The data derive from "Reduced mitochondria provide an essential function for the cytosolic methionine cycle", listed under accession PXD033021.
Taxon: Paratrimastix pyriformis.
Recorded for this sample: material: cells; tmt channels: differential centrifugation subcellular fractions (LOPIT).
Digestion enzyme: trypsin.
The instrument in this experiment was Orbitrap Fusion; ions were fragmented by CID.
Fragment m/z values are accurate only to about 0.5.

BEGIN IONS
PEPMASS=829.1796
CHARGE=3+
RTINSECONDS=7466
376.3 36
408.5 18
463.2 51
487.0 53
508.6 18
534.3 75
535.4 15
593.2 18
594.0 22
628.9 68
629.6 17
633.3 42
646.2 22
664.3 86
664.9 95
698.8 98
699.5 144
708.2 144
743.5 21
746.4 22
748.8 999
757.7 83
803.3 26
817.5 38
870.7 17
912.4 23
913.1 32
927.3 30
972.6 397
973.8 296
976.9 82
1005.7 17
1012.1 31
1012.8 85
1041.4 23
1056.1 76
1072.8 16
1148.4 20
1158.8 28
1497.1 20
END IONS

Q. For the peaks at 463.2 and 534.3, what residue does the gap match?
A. Observed difference: 71.1. Matching residue: alanine (A). Residue mass: 71.0.

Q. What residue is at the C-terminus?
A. The residue is lysine (K).

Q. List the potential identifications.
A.
1. (+229.16)-K(+229.16)IDTVVAAASVPELVASK(+229.16) | 99%

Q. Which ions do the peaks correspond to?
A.
  376.3 y1 +K(+229.16)
  463.2 y2 +S
  534.3 y3 +A
  633.3 y4 +V
  746.4 y5 +L
  972.6 y7 +PE
  487.0 y7^2+
  1158.8 y9 +SV
  628.9 b8^2+
  664.9 b9^2+ +A
  708.2 b10^2+ +S
  757.7 b11^2+ +V
  927.3 b14^2+ +PEL
  976.9 b15^2+ +V
  1012.1 b16^2+ +A
  1056.1 b17^2+ +S
  698.8 b10-H2O^2+
  748.8 b11-H2O^2+
  535.4 y3 13C
  973.8 y7 13C

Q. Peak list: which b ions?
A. b8, b9, b10, b11, b14, b15, b16 and b17.

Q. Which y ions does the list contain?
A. y1, y2, y3, y4, y5, y7 and y9.

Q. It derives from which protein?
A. DNA-directed RNA polymerase I subunit RPA49 (PAPYR_5341, A0ABQ8UHY2), residues 156 to 173.

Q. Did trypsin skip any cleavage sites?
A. Count: 1. Location: after K1.